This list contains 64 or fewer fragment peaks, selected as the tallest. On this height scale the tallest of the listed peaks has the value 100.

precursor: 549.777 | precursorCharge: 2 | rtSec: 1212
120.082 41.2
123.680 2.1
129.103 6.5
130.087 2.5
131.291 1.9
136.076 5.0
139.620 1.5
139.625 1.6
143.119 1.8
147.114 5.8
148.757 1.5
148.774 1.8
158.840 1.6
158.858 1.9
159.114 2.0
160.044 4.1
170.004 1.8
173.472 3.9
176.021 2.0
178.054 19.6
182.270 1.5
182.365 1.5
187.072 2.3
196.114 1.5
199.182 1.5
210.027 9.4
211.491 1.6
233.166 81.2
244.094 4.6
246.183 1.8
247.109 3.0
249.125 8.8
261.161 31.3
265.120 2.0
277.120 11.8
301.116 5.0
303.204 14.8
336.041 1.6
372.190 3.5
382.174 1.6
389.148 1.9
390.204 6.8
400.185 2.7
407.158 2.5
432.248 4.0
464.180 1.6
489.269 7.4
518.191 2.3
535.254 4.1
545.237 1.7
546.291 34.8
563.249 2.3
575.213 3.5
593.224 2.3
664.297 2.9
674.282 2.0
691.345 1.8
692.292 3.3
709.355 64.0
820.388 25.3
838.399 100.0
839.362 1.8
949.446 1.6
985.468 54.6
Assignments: 147.114 y1+ +K | 246.183 y2+ +V | 303.204 y3+ +G | 432.248 y4+ +E | 489.269 y5+ +G | 546.291 y6+ +G | 709.355 y7+ +Y | 838.399 y8+ +E | 985.468 y9+ +F | 261.161 b2+ +IF | 390.204 b3+ +E | 129.103 y1-H2O+ | 130.087 y1-NH3+ | 691.345 y7-H2O+ | 820.388 y8-H2O+ | 372.190 b3-H2O+ | 535.254 b4-H2O+ | 233.166 a2+ | 187.072 int GE | 244.094 int GGE | 249.125 int FE-CO | 277.120 int FE | 301.116 int GGEG | 407.158 int EYGG | 120.082 F immonium | 136.076 Y immonium
Likeliest peptide: IFEYGGEGVK
Conf.: 99%
Modified residues: none
Molecular formula: C51H75N11O16
Share of listed intensity explained: 84%
Bonds covered: 9 of 9
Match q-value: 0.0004
Organism: Kuenenia stuttgartiensis
Residues whose order the peaks leave open: none

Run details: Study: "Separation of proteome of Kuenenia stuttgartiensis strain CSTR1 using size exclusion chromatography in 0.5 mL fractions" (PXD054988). This sample is of Candidatus Kuenenia stuttgartensis origin. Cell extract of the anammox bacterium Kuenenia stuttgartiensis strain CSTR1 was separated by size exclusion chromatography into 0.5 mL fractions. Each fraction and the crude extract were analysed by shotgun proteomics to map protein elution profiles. Proteins were digested with trypsin. Precursors were fragmented using HCD; instrument: Orbitrap Fusion.